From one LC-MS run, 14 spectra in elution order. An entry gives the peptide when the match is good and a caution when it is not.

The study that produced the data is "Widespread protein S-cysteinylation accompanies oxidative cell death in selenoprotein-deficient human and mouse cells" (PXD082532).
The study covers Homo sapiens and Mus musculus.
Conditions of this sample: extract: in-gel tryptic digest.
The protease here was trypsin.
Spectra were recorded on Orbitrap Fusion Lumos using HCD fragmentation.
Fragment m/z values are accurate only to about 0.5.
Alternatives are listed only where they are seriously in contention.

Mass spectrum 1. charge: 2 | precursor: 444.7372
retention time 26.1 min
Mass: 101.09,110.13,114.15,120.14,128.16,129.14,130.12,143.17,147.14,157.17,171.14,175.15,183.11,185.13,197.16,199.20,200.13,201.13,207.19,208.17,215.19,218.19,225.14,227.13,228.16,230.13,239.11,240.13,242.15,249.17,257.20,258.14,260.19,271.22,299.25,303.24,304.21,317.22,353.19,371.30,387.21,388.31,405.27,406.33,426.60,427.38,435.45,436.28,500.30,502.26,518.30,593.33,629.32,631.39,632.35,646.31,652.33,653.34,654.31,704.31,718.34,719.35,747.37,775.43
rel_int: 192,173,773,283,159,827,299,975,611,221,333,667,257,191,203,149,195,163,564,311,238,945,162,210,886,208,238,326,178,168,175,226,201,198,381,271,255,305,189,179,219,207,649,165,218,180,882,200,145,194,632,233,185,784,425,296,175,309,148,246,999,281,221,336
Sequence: QELEELK (prob. 60%)
Peak annotations: y1 +K at 147.14, y2 +L at 260.19, y4 +EE at 518.30, y5 +L at 631.39, b2 +QE at 258.14, b3 +L at 371.30, b4 +E at 500.30, b5 +E at 629.32, y1-H2O at 129.14, y2-H2O at 242.15, b2-H2O at 240.13, b3-H2O at 353.19, a1 at 101.09, a2 at 230.13, precursor-H2O++ at 435.45, y5 isotope at 632.35

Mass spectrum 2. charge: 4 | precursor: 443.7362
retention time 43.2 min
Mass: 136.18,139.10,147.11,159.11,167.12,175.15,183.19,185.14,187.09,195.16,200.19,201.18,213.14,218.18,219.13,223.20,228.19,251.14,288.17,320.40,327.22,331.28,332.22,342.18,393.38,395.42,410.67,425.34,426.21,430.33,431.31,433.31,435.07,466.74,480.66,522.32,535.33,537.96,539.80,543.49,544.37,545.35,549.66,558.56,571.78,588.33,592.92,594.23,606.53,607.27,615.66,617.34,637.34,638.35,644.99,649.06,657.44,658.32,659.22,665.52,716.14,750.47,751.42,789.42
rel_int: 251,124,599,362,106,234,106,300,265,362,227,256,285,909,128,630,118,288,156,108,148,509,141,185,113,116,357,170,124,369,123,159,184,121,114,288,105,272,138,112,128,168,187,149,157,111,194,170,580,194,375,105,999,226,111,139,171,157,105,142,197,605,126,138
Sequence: (+42.01)-LGETYKDHENIVIAK (prob. 85%)
Calculated monoisotopic mass: 1770.9152 Da
Explained intensity: 40%
Taxon: Homo sapiens
Peak annotations: y1 +K at 147.11, y2 +A at 218.18, y3 +I at 331.28, y4 +V at 430.33, y5 +I at 543.49, y6 +N at 657.44, y11++ at 665.52, y12++ +T at 716.14, b2 +(+42.01)-LG at 213.14, b3 +E at 342.18, b7++ at 425.34, b9++ +HE at 558.56, b10++ +N at 615.66, b10+++ at 410.67, y2-H2O at 200.19, y2-NH3 at 201.18, b2-H2O at 195.16, b5-H2O at 588.33, a2 at 185.14, imm Y at 136.18, y4 isotope at 431.31

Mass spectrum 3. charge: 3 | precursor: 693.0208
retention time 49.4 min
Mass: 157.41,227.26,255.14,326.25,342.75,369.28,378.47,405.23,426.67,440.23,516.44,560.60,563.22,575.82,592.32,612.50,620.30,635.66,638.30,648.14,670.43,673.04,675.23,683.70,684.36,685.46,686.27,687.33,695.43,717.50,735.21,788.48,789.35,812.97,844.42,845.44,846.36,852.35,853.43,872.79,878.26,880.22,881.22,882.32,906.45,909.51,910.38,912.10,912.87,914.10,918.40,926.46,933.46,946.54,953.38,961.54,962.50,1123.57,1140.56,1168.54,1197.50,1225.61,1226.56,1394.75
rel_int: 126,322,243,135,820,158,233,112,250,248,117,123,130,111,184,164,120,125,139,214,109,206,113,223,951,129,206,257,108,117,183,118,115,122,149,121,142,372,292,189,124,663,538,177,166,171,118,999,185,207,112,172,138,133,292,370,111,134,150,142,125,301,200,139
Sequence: (+42.01)-IVAERPGTNSTGPAPM(+15.99)APPR (prob. 80%)
Peak annotations: y3 +PPR at 369.28, y4 +A at 440.23, y6 +PM(+15.99) at 684.36, y6++ at 342.75, y8 +PA at 852.35, y8++ at 426.67, y9 +G at 909.51, y18++ at 912.10, y19++ +V at 961.54, b2 +(+42.01)-IV at 255.14, b3 +A at 326.25, b11 at 1168.54, b12 +G at 1225.61, b11-H2O++ at 575.82, a2 at 227.26, precursor-H2O+++ at 687.33, y9 isotope at 910.38, b12 isotope at 1226.56

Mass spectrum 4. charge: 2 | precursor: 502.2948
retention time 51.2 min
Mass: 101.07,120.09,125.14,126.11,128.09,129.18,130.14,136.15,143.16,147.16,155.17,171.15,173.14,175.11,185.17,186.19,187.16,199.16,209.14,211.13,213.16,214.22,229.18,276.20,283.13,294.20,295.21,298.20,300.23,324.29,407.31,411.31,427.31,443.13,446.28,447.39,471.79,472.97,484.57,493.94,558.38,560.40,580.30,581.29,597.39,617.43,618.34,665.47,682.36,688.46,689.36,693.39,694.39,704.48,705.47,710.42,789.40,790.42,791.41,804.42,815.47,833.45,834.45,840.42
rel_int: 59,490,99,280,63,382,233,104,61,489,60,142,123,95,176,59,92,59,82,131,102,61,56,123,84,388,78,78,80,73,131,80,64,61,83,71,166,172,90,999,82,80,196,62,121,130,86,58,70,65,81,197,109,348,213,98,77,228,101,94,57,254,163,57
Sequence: (+42.01)-KESPLLFK (prob. 90%)
Calculated monoisotopic mass: 1002.5750 Da
Explained intensity: 45%
Peak annotations: y1 +K at 147.16, y2 +F at 294.20, y3 +L at 407.31, y5 +PL at 617.43, y6 +S at 704.48, y7 +E at 833.45, b1 +(+42.01)-K at 171.15, b2 +E at 300.23, b5 +SPL at 597.39, b6 +L at 710.42, y1-H2O at 129.18, y2-H2O at 276.20, y7-H2O at 815.47, b2-NH3 at 283.13, b5-NH3 at 580.30, b6-NH3 at 693.39, b7-NH3 at 840.42, a1 at 143.16, a6 at 682.36, imm F at 120.09, b5-NH3 isotope at 581.29, b6-NH3 isotope at 694.39, y7 isotope at 834.45

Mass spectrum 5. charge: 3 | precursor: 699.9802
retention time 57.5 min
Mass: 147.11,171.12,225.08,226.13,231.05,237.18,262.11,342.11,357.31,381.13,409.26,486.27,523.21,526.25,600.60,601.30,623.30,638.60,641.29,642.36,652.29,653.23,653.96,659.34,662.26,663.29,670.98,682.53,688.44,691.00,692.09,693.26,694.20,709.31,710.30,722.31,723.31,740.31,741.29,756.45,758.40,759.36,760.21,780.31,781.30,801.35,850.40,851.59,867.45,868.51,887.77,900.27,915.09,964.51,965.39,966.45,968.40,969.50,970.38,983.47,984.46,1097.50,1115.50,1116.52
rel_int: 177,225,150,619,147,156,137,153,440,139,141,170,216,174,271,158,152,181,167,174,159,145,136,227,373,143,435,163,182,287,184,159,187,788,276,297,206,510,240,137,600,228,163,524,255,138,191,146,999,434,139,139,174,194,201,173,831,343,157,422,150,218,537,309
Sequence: (+42.01)-EKEDDVPQFTSAGENFDK (prob. 80%); or EK(+42.01)EDDVPQFTSAGENFDK (prob. 10%)
Taxon: Homo sapiens
Peak annotations, taking the likeliest candidate: y1 +K at 147.11, y2 +D at 262.11, y3 +F at 409.26, y4 +N at 523.21, y5 +E at 652.29, y6 +G at 709.31, y7 +A at 780.31, y8 +S at 867.45, y9 +T at 968.40, y10 +F at 1115.50, y12++ +PQ at 670.98, b5 at 659.34, b6 +V at 758.40, b8 +PQ at 983.47, y8-NH3 at 850.40, y10-H2O at 1097.50, b4-H2O at 526.25, b5-H2O at 641.29, b6-H2O at 740.31, b8-H2O at 965.39, precursor-H2O+++ at 694.20, y6 isotope at 710.30, b6 isotope at 759.36, y7 isotope at 781.30, y8 isotope at 868.51, y9 isotope at 969.50, b8 isotope at 984.46, y10 isotope at 1116.52

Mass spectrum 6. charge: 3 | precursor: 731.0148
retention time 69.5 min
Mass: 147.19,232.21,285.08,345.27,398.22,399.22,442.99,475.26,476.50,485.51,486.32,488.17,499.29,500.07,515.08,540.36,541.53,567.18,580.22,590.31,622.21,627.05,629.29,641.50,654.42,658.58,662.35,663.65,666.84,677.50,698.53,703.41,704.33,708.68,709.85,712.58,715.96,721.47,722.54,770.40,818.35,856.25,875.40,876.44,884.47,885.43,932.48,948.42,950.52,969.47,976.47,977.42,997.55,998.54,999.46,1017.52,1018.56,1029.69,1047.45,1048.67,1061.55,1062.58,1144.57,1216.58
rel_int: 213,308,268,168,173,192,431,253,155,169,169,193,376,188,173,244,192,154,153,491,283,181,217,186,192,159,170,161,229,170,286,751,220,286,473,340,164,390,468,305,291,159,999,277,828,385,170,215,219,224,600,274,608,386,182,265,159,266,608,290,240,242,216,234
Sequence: (+42.01)-VREITENLM(+15.99)ATGDLDQDGR (prob. 55%)
Peak annotations: y2 +GR at 232.21, y4 +QD at 475.26, y5 +D at 590.31, y6 +L at 703.41, y7 +D at 818.35, y8 +G at 875.40, y9 +T at 976.47, y10 +A at 1047.45, y12++ +LM(+15.99) at 654.42, b4 at 540.36, b5 +T at 641.50, b6 +E at 770.40, b7 +N at 884.47, b7++ at 442.99, b8 +L at 997.55, b8++ at 499.29, b9 +M(+15.99) at 1144.57, a3 at 399.22, y6 isotope at 704.33, y8 isotope at 876.44, b7 isotope at 885.43, y9 isotope at 977.42, b8 isotope at 998.54

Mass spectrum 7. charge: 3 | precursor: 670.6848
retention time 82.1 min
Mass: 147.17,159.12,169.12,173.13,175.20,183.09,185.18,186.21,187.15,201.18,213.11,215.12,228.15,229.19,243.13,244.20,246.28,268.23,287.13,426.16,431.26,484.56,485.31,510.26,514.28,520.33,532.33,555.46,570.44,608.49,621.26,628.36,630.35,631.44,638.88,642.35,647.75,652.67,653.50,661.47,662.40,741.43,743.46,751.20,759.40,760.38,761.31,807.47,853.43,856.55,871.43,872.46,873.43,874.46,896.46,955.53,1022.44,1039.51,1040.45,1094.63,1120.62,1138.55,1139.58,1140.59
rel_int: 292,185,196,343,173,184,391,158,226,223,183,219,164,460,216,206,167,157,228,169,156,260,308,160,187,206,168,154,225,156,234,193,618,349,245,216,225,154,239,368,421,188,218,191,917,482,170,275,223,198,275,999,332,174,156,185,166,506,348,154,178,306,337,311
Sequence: (+42.01)-EDLDKVEPAVIEAQNAVK (prob. 85%)
Calculated monoisotopic mass: 2009.0317 Da
Explained intensity: 45%
Peak annotations: y1 +K at 147.17, y2 +V at 246.28, y3++ +A at 159.12, y4 +N at 431.26, y6 +AQ at 630.35, y7 +E at 759.40, y8 +I at 872.46, y11 +PAV at 1139.58, y11++ at 570.44, b2 +(+42.01)-ED at 287.13, b7 at 871.43, b9 +PA at 1039.51, b9++ at 520.33, b10 +V at 1138.55, y2-H2O at 228.15, y2-NH3 at 229.19, y7-H2O at 741.43, b7-H2O or y16-H2O++ at 853.43, y7 isotope at 760.38, y8 isotope at 873.43, b9 isotope at 1040.45

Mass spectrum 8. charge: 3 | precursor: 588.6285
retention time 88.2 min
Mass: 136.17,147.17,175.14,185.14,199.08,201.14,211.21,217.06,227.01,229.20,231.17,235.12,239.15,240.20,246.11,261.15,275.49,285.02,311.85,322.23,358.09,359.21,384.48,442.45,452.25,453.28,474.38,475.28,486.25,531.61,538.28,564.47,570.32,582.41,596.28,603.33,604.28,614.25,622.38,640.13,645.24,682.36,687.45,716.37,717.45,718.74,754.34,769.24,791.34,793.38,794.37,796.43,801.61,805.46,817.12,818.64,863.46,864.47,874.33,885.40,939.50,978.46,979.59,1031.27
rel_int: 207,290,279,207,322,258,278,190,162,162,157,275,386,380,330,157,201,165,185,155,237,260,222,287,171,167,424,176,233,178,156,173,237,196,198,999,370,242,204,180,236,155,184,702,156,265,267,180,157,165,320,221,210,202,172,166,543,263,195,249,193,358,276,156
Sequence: QKPSN(+0.98)TEDFIEDIVK (prob. 98%)
Calculated monoisotopic mass: 1762.8625 Da
Explained intensity: 37%
Taxon: Homo sapiens
Peak annotations: y1 +K at 147.17, y2 +V at 246.11, y3 +I at 359.21, y4 +D at 474.38, y5 +E at 603.33, y6 +I at 716.37, y7 +F at 863.46, y8 +D at 978.46, y13++ at 754.34, y14++ +K at 818.64, b2-H2O at 239.15, y4 isotope at 475.28, y5 isotope at 604.28, y6 isotope at 717.45, y7 isotope at 864.47, y8 isotope at 979.59

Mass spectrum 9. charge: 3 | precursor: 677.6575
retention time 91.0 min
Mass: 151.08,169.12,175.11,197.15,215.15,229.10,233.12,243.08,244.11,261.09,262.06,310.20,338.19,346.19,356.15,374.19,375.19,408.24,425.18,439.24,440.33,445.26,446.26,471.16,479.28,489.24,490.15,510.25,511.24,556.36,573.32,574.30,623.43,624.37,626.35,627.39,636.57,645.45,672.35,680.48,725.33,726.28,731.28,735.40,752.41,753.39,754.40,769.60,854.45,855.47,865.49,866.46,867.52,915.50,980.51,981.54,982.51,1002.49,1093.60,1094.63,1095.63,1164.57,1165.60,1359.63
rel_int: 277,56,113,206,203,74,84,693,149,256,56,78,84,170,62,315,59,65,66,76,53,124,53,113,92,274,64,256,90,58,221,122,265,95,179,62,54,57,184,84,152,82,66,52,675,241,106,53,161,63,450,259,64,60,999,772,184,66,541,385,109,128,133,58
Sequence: (+42.01)-HDIAFVEFDNEVQAGAAR (prob. 35%)
Peak annotations: y1 +R at 175.11, y4 +GAA at 374.19, y5 +A at 445.26, y6 +Q at 573.32, y7 +V at 672.35, y9 +NE at 915.50, b3 +(+42.01)-HDI at 408.24, b4 +A at 479.28, b5 +F at 626.35, b6 +V at 725.33, b7 +E at 854.45, b11 at 1359.63, b11++ at 680.48, y2-NH3 at 229.10, y4-H2O at 356.15, y6-NH3 at 556.36, y4 isotope at 375.19, b5 isotope at 627.39, b6 isotope at 726.28, b7 isotope at 855.47

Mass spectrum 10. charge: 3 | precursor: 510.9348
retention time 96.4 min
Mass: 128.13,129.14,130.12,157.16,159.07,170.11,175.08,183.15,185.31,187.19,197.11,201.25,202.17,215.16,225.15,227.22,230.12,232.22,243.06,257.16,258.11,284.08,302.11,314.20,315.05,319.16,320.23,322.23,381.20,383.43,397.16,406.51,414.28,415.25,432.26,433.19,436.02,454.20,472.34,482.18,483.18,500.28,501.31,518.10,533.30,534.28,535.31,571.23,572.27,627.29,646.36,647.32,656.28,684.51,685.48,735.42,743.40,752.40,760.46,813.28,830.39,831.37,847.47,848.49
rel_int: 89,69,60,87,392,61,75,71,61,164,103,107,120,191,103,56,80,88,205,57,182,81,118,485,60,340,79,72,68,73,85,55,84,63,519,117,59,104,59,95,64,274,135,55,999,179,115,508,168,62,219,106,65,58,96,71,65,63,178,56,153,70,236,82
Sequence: (+42.01)-EAAWAISNLTISGR (prob. 90%)
Calculated monoisotopic mass: 1529.7838 Da
Explained intensity: 63%
Peak annotations: y1 +R at 175.08, y2 +G at 232.22, y3 +S at 319.16, y4 +I at 432.26, y5 +T at 533.30, y6 +L at 646.36, y7 +N at 760.46, y8 +S at 847.47, b2 +(+42.01)-EA at 243.06, b3 +A at 314.20, b5 +WA at 571.23, y3-NH3 at 302.11, y4-H2O at 414.28, y8-NH3 at 830.39, b2-H2O at 225.15, b4-H2O at 482.18, y2-NH3 or a2 at 215.16, imm W at 159.07, y4 isotope at 433.19, y5 isotope at 534.28, b5 isotope at 572.27, y6 isotope at 647.32, y8-NH3 isotope at 831.37, y8 isotope at 848.49

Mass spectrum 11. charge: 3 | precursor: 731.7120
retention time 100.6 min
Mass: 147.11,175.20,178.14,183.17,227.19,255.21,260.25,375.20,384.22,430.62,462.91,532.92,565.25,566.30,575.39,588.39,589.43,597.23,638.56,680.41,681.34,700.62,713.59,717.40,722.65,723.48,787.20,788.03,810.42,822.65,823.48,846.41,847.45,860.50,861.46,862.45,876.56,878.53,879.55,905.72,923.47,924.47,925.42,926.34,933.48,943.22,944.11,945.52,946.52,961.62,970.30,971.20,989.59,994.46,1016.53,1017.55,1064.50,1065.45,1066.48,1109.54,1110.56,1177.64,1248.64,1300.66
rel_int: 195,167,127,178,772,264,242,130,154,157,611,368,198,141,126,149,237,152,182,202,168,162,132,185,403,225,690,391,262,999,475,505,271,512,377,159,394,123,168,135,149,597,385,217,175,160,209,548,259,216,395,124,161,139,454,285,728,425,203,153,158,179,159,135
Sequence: (+42.01)-VIEVSHWGNIAVEENVDLK (prob. 65%)
Peak annotations: y1 +K at 147.11, y2 +L at 260.25, y3 +D at 375.20, y5 +NV at 588.39, y6 +E at 717.40, y7 +E at 846.41, y8 +V at 945.52, y9 +A at 1016.53, y12 +GNI at 1300.66, y16++ at 905.72, y17++ +E at 970.30, b2 +(+42.01)-VI at 255.21, b3 +E at 384.22, b9 at 1064.50, b9++ at 532.92, b10 +I at 1177.64, b10++ at 589.43, b11 +A at 1248.64, b15++ at 860.50, a2 at 227.19, y10++ or y15-H2O+++ at 565.25, y7 isotope at 847.45, y8 isotope at 946.52, y9 isotope at 1017.55, b9 isotope at 1065.45

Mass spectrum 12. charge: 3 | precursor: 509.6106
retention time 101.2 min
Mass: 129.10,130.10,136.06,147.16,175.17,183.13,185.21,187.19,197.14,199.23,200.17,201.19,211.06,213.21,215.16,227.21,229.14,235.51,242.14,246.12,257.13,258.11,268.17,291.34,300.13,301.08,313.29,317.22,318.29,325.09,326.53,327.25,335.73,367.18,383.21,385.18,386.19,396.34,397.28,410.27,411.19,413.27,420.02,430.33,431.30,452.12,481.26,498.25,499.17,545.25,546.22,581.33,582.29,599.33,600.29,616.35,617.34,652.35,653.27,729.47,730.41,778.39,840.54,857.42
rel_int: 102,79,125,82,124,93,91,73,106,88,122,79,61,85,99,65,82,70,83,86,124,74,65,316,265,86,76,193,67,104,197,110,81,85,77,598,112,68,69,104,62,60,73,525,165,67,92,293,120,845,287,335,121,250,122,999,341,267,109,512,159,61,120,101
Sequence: (+42.01)-VDQLTAQLADLAAR (prob. 85%)
Calculated monoisotopic mass: 1525.8100 Da
Explained intensity: 65%
Peak annotations: y1 +R at 175.17, y2 +A at 246.12, y3 +A at 317.22, y4 +L at 430.33, y5 +D at 545.25, y6 +A at 616.35, y7 +L at 729.47, y8 +Q at 857.42, b2 +(+42.01)-VD at 257.13, b3 +Q at 385.18, b4 +L at 498.25, b5 +T at 599.33, y4-NH3 at 413.27, b3-H2O at 367.18, b4-NH3 at 481.26, b5-H2O at 581.33, b6-H2O at 652.35, a2 or y2-NH3 at 229.14, b3 isotope at 386.19, y4 isotope at 431.30, b4 isotope at 499.17, y5 isotope at 546.22, b5 isotope at 600.29, y6 isotope at 617.34, b6-H2O isotope at 653.27, y7 isotope at 730.41

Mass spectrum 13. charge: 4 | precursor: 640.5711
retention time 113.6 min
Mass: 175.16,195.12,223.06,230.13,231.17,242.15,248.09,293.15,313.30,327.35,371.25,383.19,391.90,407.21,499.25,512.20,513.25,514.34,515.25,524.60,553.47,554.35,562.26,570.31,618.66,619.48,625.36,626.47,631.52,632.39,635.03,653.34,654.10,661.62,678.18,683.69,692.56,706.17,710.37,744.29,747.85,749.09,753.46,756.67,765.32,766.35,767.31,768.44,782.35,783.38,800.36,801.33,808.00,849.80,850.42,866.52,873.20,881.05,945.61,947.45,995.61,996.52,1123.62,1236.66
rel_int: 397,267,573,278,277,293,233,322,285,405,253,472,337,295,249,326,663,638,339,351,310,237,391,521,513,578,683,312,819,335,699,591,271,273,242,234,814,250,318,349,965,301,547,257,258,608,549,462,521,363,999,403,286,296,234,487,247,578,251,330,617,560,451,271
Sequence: (+42.01)-HLNYTEFTQFLQELQLEHAR (prob. 75%)
Peak annotations: y1 +R at 175.16, y3 +HA at 383.19, y4 +E at 512.20, y5 +L at 625.36, y5++ at 313.30, y6 +Q at 753.46, y7 +L at 866.52, y9 +QE at 1123.62, y10 +L at 1236.66, y11++ +F at 692.56, b2 +(+42.01)-HL at 293.15, b3 +N at 407.21, b4 +Y at 570.31, b6 +TE at 800.36, b7 +F at 947.45, b5-H2O or b10-H2O++ at 653.34, y12++ or y18+++ at 756.67, y8 or y16++ at 995.61, y5 isotope at 626.47, b6 isotope at 801.33

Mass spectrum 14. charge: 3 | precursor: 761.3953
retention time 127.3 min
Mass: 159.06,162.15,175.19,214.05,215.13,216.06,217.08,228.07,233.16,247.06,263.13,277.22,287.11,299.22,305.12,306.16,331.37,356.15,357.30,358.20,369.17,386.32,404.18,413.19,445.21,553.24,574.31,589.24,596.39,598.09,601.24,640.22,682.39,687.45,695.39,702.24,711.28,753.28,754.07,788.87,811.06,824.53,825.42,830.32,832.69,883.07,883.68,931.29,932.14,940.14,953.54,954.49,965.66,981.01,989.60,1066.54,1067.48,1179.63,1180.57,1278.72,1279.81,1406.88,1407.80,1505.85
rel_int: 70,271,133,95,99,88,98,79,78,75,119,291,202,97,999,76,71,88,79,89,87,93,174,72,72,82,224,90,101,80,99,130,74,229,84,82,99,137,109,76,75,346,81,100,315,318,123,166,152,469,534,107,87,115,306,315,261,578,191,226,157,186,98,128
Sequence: (+42.01)-FDVNTSAVQVLIEHIGNLDR (prob. 75%)
Peak annotations: y1 +R at 175.19, y5 at 574.31, y6 +I at 687.45, y7 +H at 824.53, y7++ at 413.19, y8 +E at 953.54, y9 +I at 1066.54, y10 +L at 1179.63, y11 +V at 1278.72, y11++ at 640.22, y12 +Q at 1406.88, y13 +V at 1505.85, y13++ at 753.28, y14++ +A at 788.87, y15++ +S at 832.69, y16++ +T at 883.07, y16+++ at 589.24, y17++ +N at 940.14, y18++ +V at 989.60, b2 +(+42.01)-FD at 305.12, b3 +V at 404.18, b16++ at 883.68, b2-H2O at 287.11, b5-H2O at 601.24, a1 at 162.15, a2 at 277.22, y18-NH3++ or y18-H2O++ at 981.01, y7 isotope at 825.42, y8 isotope at 954.49, y9 isotope at 1067.48, y10 isotope at 1180.57, y11 isotope at 1279.81, y12 isotope at 1407.80